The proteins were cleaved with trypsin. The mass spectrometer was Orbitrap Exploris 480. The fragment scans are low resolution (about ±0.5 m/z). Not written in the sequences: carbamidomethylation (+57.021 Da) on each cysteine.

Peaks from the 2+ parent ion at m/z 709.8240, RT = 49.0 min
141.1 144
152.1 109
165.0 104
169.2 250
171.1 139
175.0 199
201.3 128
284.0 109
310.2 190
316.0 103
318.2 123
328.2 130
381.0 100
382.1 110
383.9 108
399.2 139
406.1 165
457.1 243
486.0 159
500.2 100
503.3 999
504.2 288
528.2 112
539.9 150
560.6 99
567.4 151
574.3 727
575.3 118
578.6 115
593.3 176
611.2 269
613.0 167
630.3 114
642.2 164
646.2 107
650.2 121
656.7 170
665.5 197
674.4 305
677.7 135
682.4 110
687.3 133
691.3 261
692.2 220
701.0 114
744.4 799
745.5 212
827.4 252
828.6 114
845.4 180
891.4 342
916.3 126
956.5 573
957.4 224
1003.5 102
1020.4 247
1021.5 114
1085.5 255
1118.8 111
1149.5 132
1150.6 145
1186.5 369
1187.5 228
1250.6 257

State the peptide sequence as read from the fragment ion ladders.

Converting the precursor at m/z 709.8240 (2+) to neutral mass gives 1417.633 Da.

y-ion ladder, read starting at the C-terminus, from H2O plus a proton (19.018):
y1 175.0: +156.0 = R
y3 406.1: +231.1 = perhaps A + C(+57.02) (order unknown)
y4 503.3: +97.2 = P
y5 574.3: +71.0 = A
y6 687.3: +113.0 = L/I
y7 744.4: +57.1 = G
y8 891.4: +147.0 = maybe F, or M(+15.99)
y9 1020.4: +129.0 = E
y10 1149.5: +129.1 = E
y11 1250.6: +101.1 = T
From the final y ion to the full peptide (MH+): 168.0 = perhaps A + P (order unknown)

Start at 1.007 (a proton) and follow the b series from the N-terminus:
b2 169.2: +168.2 = perhaps A + P (order unknown)
b4 399.2: +230.0 = perhaps D + D, or E + T, or M + V (order unknown)
b5 528.2: +129.0 = E
b ion 845.4: +317.2 = perhaps M + W (order unknown)
b ion 916.3: +70.9 = A

So far the sequence reads [gap 168.2]TEE[gap 147.0]GLAP[gap 231.1]R, with masses in place of the unread parts. L is written for L/I.

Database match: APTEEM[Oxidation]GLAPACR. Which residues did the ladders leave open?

- AP: calculated 168.090, observed 168.2
- M[Oxidation]: calculated 147.035, observed 147.0
- AC[Carbamidomethyl]: calculated 231.068, observed 231.1
Peptide mass: 1417.633 Da (calculated).

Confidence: 0.99
Interpreted peaks: 175.0 -> y1+, 406.1 -> y3+, 503.3 -> y4+, 574.3 -> y5+, 687.3 -> y6+, 744.4 -> y7+, 891.4 -> y8+, 1020.4 -> y9+, 1149.5 -> y10+, 1250.6 -> y11+, 674.4 -> y12++, 169.2 -> b2+, 399.2 -> b4+, 528.2 -> b5+, 845.4 -> b8+, 916.3 -> b9+, 318.2 -> y2-NH3+, 827.4 -> b8-H2O+, 141.1 -> a2+, 500.2 -> a5+, 701.0 -> parent-H2O++, 504.2 -> y4+ 13C, 745.5 -> y7+ 13C, 828.6 -> b8-H2O+ 13C, 1021.5 -> y9+ 13C